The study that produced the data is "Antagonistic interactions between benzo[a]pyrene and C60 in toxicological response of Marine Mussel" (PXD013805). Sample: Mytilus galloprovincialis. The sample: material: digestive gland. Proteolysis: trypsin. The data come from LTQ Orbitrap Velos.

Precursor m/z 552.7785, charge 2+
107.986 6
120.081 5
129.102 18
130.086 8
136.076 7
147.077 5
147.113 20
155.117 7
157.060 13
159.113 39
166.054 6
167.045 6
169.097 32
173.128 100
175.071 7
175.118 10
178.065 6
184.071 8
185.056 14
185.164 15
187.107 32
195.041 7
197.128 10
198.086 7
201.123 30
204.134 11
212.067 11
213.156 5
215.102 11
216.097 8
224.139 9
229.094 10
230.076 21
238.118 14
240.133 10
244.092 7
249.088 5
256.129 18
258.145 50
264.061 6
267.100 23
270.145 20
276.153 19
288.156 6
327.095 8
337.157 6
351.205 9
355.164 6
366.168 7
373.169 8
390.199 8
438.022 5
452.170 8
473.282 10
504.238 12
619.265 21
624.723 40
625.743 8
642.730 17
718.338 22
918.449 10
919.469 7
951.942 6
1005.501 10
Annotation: 129.102 y1-H2O, 130.086 y1-NH3, 147.113 y1, 159.113 a2, 169.097 b2-H2O, 187.107 b2, 256.129 b3-H2O, 258.145 y2-H2O, 270.145 int(SSL-H2O), 276.153 y2, 288.156 int(SSL), 373.169 y3-NH3, 390.199 y3, 504.238 y4, 619.265 y5, 718.338 y6, 918.449 y8, 1005.501 y9
Candidate: VSSLVDNNEK
Est. probability: 0.99
Chemical formula: C45H77N13O19
Calculated monoisotopic mass: 1103.5459 Da
Source protein: Eukaryotic translation initiation factor 3 subunit C (MGAL_10B020145, A0A8B6D4L3)
Observed mass: 1103.542 Da
Order taken from the database: S3-L4